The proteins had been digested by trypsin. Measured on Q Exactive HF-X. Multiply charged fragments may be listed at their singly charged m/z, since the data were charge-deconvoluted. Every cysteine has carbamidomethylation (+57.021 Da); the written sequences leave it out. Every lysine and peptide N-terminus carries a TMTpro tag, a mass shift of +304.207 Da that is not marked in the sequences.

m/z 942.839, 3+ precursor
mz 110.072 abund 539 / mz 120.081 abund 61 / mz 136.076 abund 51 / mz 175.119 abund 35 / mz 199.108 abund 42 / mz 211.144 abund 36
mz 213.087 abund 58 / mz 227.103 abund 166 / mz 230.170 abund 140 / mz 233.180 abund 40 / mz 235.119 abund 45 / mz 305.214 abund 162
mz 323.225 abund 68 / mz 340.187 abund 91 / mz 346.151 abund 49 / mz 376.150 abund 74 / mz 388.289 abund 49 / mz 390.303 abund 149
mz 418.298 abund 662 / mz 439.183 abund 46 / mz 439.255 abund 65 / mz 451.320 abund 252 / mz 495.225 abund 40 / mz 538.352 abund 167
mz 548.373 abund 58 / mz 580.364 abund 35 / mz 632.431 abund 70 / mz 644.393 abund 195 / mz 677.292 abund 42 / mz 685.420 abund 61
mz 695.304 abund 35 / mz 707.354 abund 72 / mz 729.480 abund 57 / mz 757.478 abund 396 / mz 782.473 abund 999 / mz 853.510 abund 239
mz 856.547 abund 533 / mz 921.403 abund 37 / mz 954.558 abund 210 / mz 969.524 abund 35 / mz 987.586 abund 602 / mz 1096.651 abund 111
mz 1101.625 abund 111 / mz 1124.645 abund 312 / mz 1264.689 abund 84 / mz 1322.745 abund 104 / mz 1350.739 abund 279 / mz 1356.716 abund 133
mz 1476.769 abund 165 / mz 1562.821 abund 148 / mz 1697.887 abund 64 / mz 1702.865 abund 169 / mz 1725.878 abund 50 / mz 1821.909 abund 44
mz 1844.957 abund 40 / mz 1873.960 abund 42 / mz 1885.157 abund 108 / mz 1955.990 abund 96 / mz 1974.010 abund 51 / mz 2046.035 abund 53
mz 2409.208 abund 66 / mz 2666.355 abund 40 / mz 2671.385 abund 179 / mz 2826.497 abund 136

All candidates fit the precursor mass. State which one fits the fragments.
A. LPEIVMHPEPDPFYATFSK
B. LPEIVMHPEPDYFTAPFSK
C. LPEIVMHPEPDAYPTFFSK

It is B, LPEIVMHPEPDYFTAPFSK.

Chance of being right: 99%
Assigned peaks: immonium H (110.072) | immonium F (120.081) | immonium Y (136.076) | PE-CO internal (199.108) | PD internal (213.087) | PE internal (227.103) | HP internal (235.119) | cleaved tag (305.214) | PEI internal (340.187) | PDY internal (376.150) | a1 (390.303) | b1 (418.298) | PEPD internal (439.183) | PEIV internal (439.255) | y1 (451.320) | y2 (538.352) | b3 (644.393) | y3 (685.420) | PDYFTA internal (695.304) | PEIVMH internal (707.354) | a4 (729.480) | b4 (757.478) | y4 (782.473) | y5 (853.510) | b5 (856.547) | y6 (954.558) | b6 (987.586) | a7 (1096.651) | y7 (1101.625) | b7 (1124.645) | y8 (1264.689) | a9 (1322.745) | b9 (1350.739) | y10 (1476.769) | b11 (1562.821) | a12 (1697.887) | y12 (1702.865) | b12 (1725.878) | y13-H2O (1821.909) | b14-H2O (1955.990) | b14 (1974.010) | y18 (2409.208) | p (2826.497)